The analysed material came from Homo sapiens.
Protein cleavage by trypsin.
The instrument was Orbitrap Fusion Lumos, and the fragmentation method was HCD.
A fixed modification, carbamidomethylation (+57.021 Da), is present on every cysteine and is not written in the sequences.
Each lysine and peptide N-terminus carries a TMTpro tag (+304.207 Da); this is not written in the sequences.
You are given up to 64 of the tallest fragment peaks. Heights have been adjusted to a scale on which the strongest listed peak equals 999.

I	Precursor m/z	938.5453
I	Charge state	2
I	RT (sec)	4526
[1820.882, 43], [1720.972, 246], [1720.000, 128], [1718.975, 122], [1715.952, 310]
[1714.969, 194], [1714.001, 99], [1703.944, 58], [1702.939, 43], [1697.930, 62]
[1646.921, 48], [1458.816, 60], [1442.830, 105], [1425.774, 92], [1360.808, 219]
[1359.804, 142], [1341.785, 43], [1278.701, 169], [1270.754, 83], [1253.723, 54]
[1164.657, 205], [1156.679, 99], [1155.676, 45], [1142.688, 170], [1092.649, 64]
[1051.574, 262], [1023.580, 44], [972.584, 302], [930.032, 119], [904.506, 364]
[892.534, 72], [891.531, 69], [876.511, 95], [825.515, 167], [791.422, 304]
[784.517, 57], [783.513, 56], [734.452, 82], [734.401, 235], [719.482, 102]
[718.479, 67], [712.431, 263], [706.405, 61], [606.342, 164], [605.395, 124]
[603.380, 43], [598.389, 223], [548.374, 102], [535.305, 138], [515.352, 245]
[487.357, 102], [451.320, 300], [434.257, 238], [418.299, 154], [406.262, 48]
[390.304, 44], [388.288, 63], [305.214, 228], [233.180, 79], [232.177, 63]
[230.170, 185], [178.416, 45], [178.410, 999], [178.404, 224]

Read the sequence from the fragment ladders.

With a charge of 2+, the precursor at m/z 938.5453 amounts to 1875.076 Da as a neutral molecule.

Series: y; read from: C-terminus; start: water plus a proton (19.018):
y1 451.320: +432.302 = K(+304.21)
y2 598.389: +147.069 = F
y3 712.431: +114.042 = N
y4 825.515: +113.084 = L/I
y5 972.584: +147.069 = F
y7 1142.688: +170.104 = a gap that may be A + V, or G + L/I (this step gives no order)
y8 1270.754: +128.066 = Q
y9 1341.785: +71.031 = A
y10 1442.830: +101.045 = T
Between the last y ion and the whole peptide (MH+): 433.25 = E with the terminal +304.21

b ions read from the N-terminal end; the starting point is a proton (1.007):
b1 434.257: +433.250 = E with the terminal +304.21
b2 535.305: +101.048 = T
b3 606.342: +71.037 = A
b4 734.401: +128.059 = Q
b5 791.422: +57.021 = G
b6 904.506: +113.084 = L/I
b7 1051.574: +147.068 = F
b8 1164.657: +113.083 = L/I
b9 1278.701: +114.044 = N
b10 1425.774: +147.073 = F
Delta mass, final b ion to full peptide (MH+ minus water): 432.30 = K(+304.21)

Match: ETAQGIFLNFK, calculated mass 1875.075 Da. The masses do not tell L from I, so that choice is not read from the ladders.

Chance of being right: 99%
Fragment annotation: 305.214 = intact tag, 406.262 = a1, 434.257 = b1, 451.320 = y1, 535.305 = b2, 598.389 = y2, 606.342 = b3, 706.405 = a4, 712.431 = y3, 734.401 = b4, 791.422 = b5, 825.515 = y4, 876.511 = a6, 904.506 = b6, 930.032 = precursor-NH3++, 972.584 = y5, 1023.580 = a7, 1051.574 = b7, 1142.688 = y7, 1164.657 = b8, 1253.723 = y8-NH3, 1270.754 = y8, 1278.701 = b9, 1341.785 = y9, 1425.774 = b10, 1442.830 = y10